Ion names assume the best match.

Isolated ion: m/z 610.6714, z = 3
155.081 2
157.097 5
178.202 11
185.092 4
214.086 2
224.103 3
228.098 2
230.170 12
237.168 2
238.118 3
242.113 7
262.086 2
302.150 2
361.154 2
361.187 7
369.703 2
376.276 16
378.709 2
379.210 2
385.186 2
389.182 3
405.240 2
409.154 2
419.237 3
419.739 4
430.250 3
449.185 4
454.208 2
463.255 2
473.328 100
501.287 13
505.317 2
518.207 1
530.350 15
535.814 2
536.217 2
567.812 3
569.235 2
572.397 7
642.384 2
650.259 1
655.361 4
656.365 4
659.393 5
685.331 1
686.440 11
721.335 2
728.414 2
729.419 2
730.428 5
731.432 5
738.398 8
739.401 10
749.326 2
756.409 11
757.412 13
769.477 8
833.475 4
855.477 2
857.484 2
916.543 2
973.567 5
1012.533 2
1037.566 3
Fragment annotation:
y1 +K(+229.16) 376.276
y2 +P 473.328
y2++ 237.168
y3 +G 530.350
y4 +E 659.393
y5 +A 730.428
b2 +(+229.16)-AE 430.250
b3 +A 501.287
b5 +PG 655.361
b6 +T 756.409
b7 +V 855.477
y12-H2O++ 656.365
b6-H2O 738.398
a6 728.414
int PG 155.081
intact tag 230.170
Interpretation: (+229.16)-AEAPGTVSSAAEGPK(+229.16) [very high, 99%]
Mods: a TMT 6/10/11-plex tag on the N-terminus and a TMT 6/10/11-plex tag on K15
Error: -0.7 ppm
Matched intensity: 54%
Cleavages seen: 10 of 14
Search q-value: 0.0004
From protein: NudC domain-containing protein 3 (Nudcd3, Q8R1N4)
Taxon: Mus musculus
Precursor neutral mass: 1828.992 Da
Stretches of unproven order: A1-E2, P4-G5, S8-A10

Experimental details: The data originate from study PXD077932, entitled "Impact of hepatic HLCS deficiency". The sample originates from Mus musculus. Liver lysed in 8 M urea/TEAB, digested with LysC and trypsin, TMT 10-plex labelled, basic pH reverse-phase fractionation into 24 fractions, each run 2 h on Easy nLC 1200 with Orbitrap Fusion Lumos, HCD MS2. Conditions of this sample: run type: fraction series; material: liver; genotype: Hlcs floxed; time: 24 h fasted; tmt mix: eGFP-injected control and iCre-injected Hlcs liver knockout; fraction: 19. The protein sample was treated with trypsin for digestion. Peptides were fragmented with HCD and the spectra were recorded on Orbitrap Fusion Lumos.